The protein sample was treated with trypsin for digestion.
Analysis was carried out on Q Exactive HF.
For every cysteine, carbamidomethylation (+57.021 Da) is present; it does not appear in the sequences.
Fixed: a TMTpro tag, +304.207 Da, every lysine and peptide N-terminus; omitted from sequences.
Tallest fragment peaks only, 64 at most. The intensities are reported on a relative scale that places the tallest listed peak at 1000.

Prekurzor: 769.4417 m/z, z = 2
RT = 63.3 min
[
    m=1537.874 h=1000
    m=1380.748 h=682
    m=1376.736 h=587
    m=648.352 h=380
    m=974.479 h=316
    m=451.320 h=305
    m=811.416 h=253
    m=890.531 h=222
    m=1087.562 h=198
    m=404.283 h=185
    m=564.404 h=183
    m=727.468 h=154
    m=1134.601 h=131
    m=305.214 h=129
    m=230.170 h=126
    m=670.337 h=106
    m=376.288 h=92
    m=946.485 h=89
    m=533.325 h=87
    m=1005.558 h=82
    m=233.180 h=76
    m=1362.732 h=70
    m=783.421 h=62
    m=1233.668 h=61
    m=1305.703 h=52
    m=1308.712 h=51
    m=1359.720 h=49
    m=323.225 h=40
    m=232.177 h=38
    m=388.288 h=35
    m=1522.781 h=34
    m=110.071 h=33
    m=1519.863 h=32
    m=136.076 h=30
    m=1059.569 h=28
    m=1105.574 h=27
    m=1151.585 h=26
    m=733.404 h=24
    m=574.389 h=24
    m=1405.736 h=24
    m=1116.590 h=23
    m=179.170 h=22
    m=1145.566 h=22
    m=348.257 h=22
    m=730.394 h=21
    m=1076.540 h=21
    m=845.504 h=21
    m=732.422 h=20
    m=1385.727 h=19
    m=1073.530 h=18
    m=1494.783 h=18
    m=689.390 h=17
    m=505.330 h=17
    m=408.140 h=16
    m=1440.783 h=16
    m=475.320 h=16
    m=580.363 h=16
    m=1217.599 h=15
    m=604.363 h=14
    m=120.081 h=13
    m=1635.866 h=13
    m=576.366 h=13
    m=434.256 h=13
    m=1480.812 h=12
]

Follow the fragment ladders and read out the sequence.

Converting the precursor at m/z 769.4417 (2+) to neutral mass gives 1536.869 Da.

y series, read from the C-terminus, beginning at water plus a proton (19.018):
y1 451.320: +432.302 = K(+304.21)
y2 564.404: +113.084 = L/I
y3 727.468: +163.064 = Y
y4 890.531: +163.063 = Y
y5 1005.558: +115.027 = D
y6 1134.601: +129.043 = E
Step from the last y ion to MH+: 403.28 = V with the terminal +304.21

b series (read from the N-terminus; start 1.007, a proton):
b1 404.283: +403.276 = V with the terminal +304.21
b2 533.325: +129.042 = E
b3 648.352: +115.027 = D
b4 811.416: +163.064 = Y
b5 974.479: +163.063 = Y
b6 1087.562: +113.083 = L/I
From the end of the b ladder to the whole peptide (MH+, less water): 432.30 = K(+304.21)

The peptide assignment is VEDYYLK, for which the calculated mass is 1536.868 Da. These steps cannot tell L from I.

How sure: 0.99
Peak identities:
m/z 136.08: immonium Y
m/z 305.21: tag ion
m/z 376.29: a1
m/z 404.28: b1
m/z 408.14: internal-EDY
m/z 451.32: y1
m/z 505.33: a2
m/z 533.33: b2
m/z 564.40: y2
m/z 648.35: b3
m/z 727.47: y3
m/z 783.42: a4
m/z 811.42: b4
m/z 890.53: y4
m/z 946.49: a5
m/z 974.48: b5
m/z 1005.56: y5
m/z 1059.57: a6
m/z 1087.56: b6
m/z 1116.59: y6-H2O
m/z 1134.60: y6
m/z 1537.87: precursor